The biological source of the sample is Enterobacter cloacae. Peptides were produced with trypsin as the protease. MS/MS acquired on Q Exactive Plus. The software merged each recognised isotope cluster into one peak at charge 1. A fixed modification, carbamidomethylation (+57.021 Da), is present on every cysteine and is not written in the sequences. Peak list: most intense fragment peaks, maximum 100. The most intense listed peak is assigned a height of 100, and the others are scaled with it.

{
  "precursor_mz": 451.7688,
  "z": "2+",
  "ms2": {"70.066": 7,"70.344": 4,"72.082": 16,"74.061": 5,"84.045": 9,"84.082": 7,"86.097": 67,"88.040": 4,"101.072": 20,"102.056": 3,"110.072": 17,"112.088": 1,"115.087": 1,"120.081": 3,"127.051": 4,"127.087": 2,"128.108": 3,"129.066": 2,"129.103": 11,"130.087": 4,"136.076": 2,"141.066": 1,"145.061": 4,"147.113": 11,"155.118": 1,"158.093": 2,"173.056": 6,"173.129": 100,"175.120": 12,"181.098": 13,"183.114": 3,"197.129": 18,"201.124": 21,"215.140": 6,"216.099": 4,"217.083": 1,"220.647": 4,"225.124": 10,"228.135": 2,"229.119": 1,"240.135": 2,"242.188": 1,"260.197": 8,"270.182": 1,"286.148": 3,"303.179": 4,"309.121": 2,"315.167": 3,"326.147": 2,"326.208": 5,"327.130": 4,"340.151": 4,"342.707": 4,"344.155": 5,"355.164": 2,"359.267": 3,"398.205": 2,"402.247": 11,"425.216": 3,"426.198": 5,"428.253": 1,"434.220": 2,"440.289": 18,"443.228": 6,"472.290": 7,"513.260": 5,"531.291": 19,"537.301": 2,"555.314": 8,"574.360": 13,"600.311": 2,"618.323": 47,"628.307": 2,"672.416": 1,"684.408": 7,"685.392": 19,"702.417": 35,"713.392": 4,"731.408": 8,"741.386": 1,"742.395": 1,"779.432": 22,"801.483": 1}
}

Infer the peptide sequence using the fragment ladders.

The 2+ precursor at m/z 451.7688 corresponds to a neutral mass of 901.523 Da.

y ions read from the C-terminal end; the starting point is water plus a proton (19.018):
y1 147.113: +128.095 = K
y2 260.197: +113.084 = L/I
y3 359.267: +99.070 = V
y5 574.360: +215.093 = maybe N + T, or Q + S; order not shown
y6 702.417: +128.057 = Q
y7 801.483: +99.066 = V
Going from the last y ion to the whole peptide (MH+): 101.05 = T

What the steps support is TVQ[gap 215.093]VLK; they leave the rest open. Each L may be isoleucine.

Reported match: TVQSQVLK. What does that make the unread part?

The gap of 215.093 is SQ, calculated 215.091.
Whole peptide: calculated 901.523 Da, measured 901.523.

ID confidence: confident
What each peak is:
173.13	a2
86.10	imm(L/I)
702.42	y6
201.12	b2
101.07	imm(Q)
685.39	y6-NH3
72.08	imm(V)
574.36	y5
147.11	y1
129.10	y1-H2O
84.05	imm(Q-NH3)
260.20	y2
84.08	imm(K-NH3)
684.41	y6-H2O
443.23	int VQSQ
344.16	int QSQ
74.06	a1
342.71	y6-H2O 2+
130.09	y1-NH3
216.10	int QS
315.17	int VQS
359.27	y3
183.11	b2-H2O
398.21	b4-H2O
326.15	int QSQ-H2O
228.14	int VQ
428.25	int SQVL
242.19	y2-H2O
801.48	y7